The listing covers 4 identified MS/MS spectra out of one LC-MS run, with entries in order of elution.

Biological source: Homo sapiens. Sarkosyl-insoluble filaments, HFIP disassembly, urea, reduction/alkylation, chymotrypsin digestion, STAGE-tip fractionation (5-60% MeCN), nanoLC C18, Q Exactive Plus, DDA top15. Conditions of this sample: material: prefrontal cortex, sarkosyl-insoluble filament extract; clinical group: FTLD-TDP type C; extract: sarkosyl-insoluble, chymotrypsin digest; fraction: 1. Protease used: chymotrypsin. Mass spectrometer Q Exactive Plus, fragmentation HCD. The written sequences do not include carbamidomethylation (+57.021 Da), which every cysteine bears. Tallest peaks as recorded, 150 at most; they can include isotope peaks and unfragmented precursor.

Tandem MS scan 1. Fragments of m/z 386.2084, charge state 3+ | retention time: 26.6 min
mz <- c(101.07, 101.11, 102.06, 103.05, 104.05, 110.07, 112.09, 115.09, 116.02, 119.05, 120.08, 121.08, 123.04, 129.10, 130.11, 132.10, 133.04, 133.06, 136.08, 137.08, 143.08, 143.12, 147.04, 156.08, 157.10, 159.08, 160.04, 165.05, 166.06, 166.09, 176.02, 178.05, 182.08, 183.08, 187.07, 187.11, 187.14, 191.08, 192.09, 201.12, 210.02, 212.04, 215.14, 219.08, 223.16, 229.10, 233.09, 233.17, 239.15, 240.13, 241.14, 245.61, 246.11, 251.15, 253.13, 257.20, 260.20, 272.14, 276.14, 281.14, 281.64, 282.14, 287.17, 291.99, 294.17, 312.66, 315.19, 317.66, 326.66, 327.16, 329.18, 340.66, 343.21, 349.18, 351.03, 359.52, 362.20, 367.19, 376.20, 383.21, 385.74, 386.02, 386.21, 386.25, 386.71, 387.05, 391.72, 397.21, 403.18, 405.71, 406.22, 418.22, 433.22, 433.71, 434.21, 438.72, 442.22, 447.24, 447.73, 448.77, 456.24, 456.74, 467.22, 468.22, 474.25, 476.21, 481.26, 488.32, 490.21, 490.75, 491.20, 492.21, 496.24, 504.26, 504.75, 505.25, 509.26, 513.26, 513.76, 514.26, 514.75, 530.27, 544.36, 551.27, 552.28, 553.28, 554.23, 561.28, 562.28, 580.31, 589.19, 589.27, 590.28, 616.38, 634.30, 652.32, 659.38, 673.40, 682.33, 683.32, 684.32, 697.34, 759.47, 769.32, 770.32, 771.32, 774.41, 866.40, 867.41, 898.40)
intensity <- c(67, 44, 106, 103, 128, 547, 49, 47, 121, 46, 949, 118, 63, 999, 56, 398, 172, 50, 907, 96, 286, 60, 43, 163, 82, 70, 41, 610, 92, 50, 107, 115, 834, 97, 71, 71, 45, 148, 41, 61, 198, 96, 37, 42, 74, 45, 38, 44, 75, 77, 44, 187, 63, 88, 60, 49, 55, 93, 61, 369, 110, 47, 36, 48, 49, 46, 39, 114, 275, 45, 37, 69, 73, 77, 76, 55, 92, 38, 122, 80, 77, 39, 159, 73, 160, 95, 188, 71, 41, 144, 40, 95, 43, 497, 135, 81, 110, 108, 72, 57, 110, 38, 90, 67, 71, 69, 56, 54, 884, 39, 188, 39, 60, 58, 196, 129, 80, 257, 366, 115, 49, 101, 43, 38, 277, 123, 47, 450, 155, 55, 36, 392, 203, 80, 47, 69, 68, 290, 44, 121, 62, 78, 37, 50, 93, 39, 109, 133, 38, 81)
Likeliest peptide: KKMGDHLTNL
Match confidence: very likely, 95%
Molecular formula: C49H85N15O15S
Calculated mass: 1155.6070 Da
Bonds covered: 5 of 9
Protein match: Ferritin light chain (FTL, P02792)
Peptide ends: one end was not made by the enzyme
Fragment ions:
- 101.11: a1
- 104.05: immonium M
- 110.07: immonium H
- 129.10: b2(2+)
- 132.10: y1
- 257.20: b2
- 329.18: y3-H2O
- 340.66: b6-NH3(2+)
- 397.21: b7-NH3(2+)
- 405.71: b7(2+)
- 406.22: b7(2+) iso1
- 447.24: b8-H2O(2+)
- 456.24: b8(2+)
- 456.74: b8(2+) iso1
- 467.22: int. DHLT
- 504.26: b9-H2O(2+)
- 504.75: b9-NH3(2+)
- 513.26: b9(2+)
- 580.31: y5-NH3
- 697.34: b6

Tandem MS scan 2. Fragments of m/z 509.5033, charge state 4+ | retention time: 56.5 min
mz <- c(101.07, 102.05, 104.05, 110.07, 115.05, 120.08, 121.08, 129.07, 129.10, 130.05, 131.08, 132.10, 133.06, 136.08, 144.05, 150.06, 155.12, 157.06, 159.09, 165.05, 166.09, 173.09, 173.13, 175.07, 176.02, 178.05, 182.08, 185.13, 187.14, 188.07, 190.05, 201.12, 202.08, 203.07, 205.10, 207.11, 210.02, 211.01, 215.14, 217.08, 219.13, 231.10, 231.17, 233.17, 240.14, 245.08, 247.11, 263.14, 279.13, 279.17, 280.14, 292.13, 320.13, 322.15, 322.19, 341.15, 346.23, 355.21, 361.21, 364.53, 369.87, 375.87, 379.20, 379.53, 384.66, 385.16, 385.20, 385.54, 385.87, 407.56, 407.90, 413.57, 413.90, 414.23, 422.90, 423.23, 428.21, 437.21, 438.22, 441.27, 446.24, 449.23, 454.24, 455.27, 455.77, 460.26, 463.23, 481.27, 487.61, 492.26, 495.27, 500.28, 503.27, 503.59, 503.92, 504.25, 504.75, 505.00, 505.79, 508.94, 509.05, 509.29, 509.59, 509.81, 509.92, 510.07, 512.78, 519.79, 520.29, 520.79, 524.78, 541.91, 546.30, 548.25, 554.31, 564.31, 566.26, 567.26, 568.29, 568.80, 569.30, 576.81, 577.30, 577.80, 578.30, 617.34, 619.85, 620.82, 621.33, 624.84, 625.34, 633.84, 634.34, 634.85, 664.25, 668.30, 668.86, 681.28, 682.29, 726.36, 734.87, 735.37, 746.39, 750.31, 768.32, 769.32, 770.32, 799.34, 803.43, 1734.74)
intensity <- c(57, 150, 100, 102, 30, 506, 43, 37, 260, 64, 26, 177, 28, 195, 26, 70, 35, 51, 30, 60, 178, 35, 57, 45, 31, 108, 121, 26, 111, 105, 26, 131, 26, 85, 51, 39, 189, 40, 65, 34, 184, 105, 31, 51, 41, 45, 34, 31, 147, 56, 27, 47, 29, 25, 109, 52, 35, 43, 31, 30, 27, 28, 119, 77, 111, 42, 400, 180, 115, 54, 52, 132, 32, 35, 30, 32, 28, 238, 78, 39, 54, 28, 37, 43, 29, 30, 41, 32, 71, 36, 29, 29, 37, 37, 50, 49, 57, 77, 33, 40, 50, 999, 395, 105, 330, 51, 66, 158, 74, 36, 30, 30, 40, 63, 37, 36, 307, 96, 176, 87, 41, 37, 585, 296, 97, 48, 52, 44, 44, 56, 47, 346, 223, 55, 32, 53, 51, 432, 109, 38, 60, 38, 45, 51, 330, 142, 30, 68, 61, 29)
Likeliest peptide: ERERKPLEN(deam)LSDEDRF as its M+1 isotope
Match confidence: very likely, 90%
Molecular formula: C85H136N26O32
Calculated mass: 2032.9814 Da
Bonds covered: 10 of 15
Protein match: Formin-like protein 2 (FMNL2, Q96PY5)
Fragment ions:
- 102.05: a1
- 120.08: immonium F
- 121.08: immonium F iso1
- 166.09: y1
- 173.13: int. LS-CO
- 175.07: int. SD-CO
- 201.12: int. LS
- 203.07: int. SD
- 217.08: int. EN(deam)-CO
- 245.08: int. EN(deam)
- 322.19: y2
- 341.15: y5(2+)
- 384.66: y6(2+)
- 385.20: b9(3+)
- 385.54: b9(3+) iso1
- 385.87: b9(3+) iso2
- 422.90: b10(3+)
- 423.23: b10(3+) iso1
- 437.21: y3
- 438.22: y3 iso1
- 455.27: b7(2+)
- 455.77: b7(2+) iso1
- 504.75: precursor-H2O(4+)
- 505.00: precursor-NH3(4+)
- 519.79: b8(2+)
- 520.29: b8(2+) iso1
- 520.79: b8(2+) iso2
- 548.25: y4-H2O
- 566.26: y4
- 567.26: y4 iso1
- 568.29: b9-H2O(2+)
- 568.80: b9-H2O(2+) iso1
- 569.30: b9-H2O(2+) iso2
- 577.30: b9(2+)
- 577.80: b9(2+) iso1
- 578.30: b9(2+) iso2
- 624.84: b10-H2O(2+)
- 625.34: b10-H2O(2+) iso1
- 633.84: b10(2+)
- 634.34: b10(2+) iso1
- 634.85: b10(2+) iso2
- 664.25: y5-NH3
- 668.30: y11(2+)
- 681.28: y5
- 682.29: y5 iso1
- 726.36: b12-NH3(2+)
- 734.87: b12(2+)
- 735.37: b12(2+) iso1
- 750.31: y6-H2O
- 768.32: y6
- 769.32: y6 iso1
- 770.32: y6 iso2

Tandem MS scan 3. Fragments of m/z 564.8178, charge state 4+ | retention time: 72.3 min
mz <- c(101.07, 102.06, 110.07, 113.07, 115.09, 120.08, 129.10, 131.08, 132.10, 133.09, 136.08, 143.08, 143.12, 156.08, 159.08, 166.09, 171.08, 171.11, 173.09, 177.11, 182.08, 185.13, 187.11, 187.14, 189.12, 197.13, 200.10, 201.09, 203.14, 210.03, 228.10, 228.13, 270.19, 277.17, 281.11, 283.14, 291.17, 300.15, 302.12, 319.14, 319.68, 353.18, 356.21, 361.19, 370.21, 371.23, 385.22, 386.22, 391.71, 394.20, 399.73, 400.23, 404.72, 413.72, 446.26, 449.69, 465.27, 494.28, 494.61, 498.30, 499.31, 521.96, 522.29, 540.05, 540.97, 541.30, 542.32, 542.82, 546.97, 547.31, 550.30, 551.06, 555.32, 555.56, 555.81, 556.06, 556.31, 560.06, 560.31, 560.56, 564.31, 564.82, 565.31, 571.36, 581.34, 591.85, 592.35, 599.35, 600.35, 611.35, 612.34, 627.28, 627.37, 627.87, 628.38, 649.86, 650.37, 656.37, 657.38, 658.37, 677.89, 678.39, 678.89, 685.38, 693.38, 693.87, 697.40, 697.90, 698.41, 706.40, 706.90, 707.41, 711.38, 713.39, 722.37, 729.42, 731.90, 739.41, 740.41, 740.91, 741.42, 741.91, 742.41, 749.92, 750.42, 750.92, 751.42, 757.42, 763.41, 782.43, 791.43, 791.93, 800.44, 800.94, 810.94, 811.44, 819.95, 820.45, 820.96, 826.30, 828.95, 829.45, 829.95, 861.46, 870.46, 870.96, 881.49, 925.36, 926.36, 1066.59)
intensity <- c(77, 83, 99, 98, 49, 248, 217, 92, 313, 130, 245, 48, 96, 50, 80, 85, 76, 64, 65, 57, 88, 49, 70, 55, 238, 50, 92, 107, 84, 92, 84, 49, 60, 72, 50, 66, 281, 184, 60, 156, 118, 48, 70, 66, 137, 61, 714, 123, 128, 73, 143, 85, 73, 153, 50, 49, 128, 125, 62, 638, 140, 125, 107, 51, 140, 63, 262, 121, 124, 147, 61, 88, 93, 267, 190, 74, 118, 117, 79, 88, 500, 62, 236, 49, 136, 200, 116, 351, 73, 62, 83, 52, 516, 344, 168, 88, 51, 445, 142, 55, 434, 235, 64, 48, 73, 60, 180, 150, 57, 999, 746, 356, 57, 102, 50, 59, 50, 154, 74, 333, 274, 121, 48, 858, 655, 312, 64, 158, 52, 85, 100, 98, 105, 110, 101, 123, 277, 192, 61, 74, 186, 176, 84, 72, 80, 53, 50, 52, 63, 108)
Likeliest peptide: RLDLTGTSGTAVPARREIQTL as its M+1 isotope
Match confidence: near certain, 99%
Molecular formula: C95H167N31O32
Calculated mass: 2254.2393 Da
Bonds covered: 12 of 20
Protein match: Heat shock 70 kDa protein 12A (HSPA12A, O43301)
Fragment ions:
- 101.07: immonium Q
- 102.06: immonium E
- 131.08: int. TG-CO
- 132.10: y1
- 143.12: int. AV-CO
- 159.08: int. TG
- 171.11: int. AV
- 173.09: int. TA
- 197.13: int. VP
- 270.19: b2
- 291.17: b5-H2O(2+)
- 319.68: b6-H2O(2+)
- 370.21: b7-H2O(2+)
- 385.22: b3
- 386.22: b3 iso1
- 413.72: b8-H2O(2+)
- 498.30: b4
- 499.31: b4 iso1
- 542.32: y9(2+)
- 542.82: y9(2+) iso1
- 560.06: precursor-H2O(4+)
- 560.31: precursor-NH3(4+)
- 560.56: precursor-NH3(4+) iso1
- 571.36: a5
- 581.34: b5-H2O
- 591.85: y10(2+)
- 592.35: y10(2+) iso1
- 599.35: b5
- 600.35: b5 iso1
- 627.37: y11(2+)
- 627.87: y11(2+) iso1
- 628.38: a6
- 656.37: b6
- 677.89: y12(2+)
- 678.39: y12(2+) iso1
- 678.89: y12(2+) iso2
- 697.40: y13-H2O(2+)
- 697.90: y13-H2O(2+) iso1
- 698.41: y13-H2O(2+) iso2
- 706.40: y13(2+)
- 706.90: y13(2+) iso1
- 707.41: y13(2+) iso2
- 739.41: b7-H2O
- 740.41: b7-H2O iso1
- 740.91: y14-H2O(2+)
- 741.42: y14-H2O(2+) iso1
- 749.92: y14(2+)
- 750.42: y14(2+) iso1
- 750.92: y14(2+) iso2
- 751.42: y14(2+) iso3
- 757.42: b7
- 791.43: y15-H2O(2+)
- 800.44: y15(2+)
- 800.94: y15(2+) iso1
- 819.95: y16-H2O(2+)
- 820.45: y16-H2O(2+) iso1
- 828.95: y16(2+)
- 829.45: y16(2+) iso1
- 829.95: y16(2+) iso2

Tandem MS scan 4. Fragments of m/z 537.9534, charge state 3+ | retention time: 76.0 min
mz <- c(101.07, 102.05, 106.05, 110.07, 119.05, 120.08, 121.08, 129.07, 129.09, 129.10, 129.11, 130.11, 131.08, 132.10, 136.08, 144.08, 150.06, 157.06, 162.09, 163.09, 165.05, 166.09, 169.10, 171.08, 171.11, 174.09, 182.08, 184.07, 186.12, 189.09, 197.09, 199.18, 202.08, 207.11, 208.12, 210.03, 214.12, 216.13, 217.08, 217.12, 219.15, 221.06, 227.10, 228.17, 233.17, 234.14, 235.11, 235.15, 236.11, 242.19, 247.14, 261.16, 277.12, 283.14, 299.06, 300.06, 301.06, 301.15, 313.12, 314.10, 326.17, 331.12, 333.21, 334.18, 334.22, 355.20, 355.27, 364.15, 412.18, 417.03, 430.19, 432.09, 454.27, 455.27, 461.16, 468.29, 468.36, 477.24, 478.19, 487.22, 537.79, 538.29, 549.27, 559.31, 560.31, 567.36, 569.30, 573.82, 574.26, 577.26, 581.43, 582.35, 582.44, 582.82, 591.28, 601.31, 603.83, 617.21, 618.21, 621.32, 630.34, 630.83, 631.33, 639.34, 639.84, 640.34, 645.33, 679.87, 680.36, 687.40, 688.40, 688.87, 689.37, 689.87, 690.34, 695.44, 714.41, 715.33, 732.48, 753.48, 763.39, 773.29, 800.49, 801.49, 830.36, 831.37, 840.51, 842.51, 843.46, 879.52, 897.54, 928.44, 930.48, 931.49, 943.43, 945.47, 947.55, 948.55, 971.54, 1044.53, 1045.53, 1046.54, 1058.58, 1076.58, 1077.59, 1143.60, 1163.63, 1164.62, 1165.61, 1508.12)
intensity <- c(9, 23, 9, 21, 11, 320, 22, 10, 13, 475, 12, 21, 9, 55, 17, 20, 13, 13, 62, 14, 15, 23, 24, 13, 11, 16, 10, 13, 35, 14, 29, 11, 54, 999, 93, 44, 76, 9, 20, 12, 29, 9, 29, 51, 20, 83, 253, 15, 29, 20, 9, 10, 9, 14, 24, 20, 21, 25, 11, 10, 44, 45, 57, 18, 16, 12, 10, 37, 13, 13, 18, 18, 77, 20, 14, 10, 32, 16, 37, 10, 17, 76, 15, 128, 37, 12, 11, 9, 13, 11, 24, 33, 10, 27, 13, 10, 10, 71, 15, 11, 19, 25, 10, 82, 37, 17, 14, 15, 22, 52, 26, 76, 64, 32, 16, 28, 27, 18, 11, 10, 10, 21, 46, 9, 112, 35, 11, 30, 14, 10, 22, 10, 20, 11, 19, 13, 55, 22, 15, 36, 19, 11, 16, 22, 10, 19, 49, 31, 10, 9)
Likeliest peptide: SFVNSEFLKPEVKS as its M+1 isotope
Match confidence: near certain, 99%
Molecular formula: C74H115N17O23
Calculated mass: 1609.8352 Da
Bonds covered: 10 of 13
Protein match: Isoform Beta-II of Protein kinase C beta type (PRKCB, P05771-2)
Fragment ions:
- 102.05: immonium E
- 106.05: y1
- 120.08: immonium F
- 121.08: immonium F iso1
- 174.09: int. NS-CO
- 184.07: int. NS-H2O
- 186.12: int. VN-CO
- 189.09: int. SE-CO
- 202.08: int. NS
- 207.11: a2
- 208.12: a2 iso1
- 214.12: int. VN
- 216.13: y2-H2O
- 217.08: int. SE
- 217.12: y2-NH3
- 219.15: int. FV-CO
- 227.10: int. PE
- 228.17: int. VK
- 233.17: int. FL-CO
- 234.14: y2
- 235.11: b2
- 235.15: y2 iso1
- 236.11: b2 iso1
- 242.19: int. LK
- 247.14: int. FV
- 261.16: int. FL
- 277.12: int. EF
- 283.14: int. VNS-H2O
- 301.15: int. VNS
- 313.12: int. NSE-H2O
- 326.17: int. PEV
- 331.12: int. NSE
- 333.21: y3
- 334.18: b3
- 334.22: y3 iso1
- 355.20: int. KPE
- 364.15: int. SEF
- 430.19: int. VNSE
- 454.27: int. KPEV
- 455.27: int. KPEV iso1
- 477.24: int. SEFL
- 478.19: int. NSEF
- 559.31: y5
- 560.31: y5 iso1
- 630.34: y11-H2O(2+)
- 630.83: y11-NH3(2+)
- 631.33: y11-NH3(2+) iso1
- 639.34: y11(2+)
- 639.84: y11(2+) iso1
- 640.34: y11(2+) iso2
- 679.87: y12-H2O(2+)
- 687.40: y6
- 688.40: y6 iso1
- 688.87: y12(2+)
- 689.37: y12(2+) iso1
- 689.87: y12(2+) iso2
- 800.49: y7
- 801.49: y7 iso1
- 947.55: y8
- 948.55: y8 iso1
- 1058.58: y9-H2O
- 1163.63: y10
- 1164.62: y10 iso1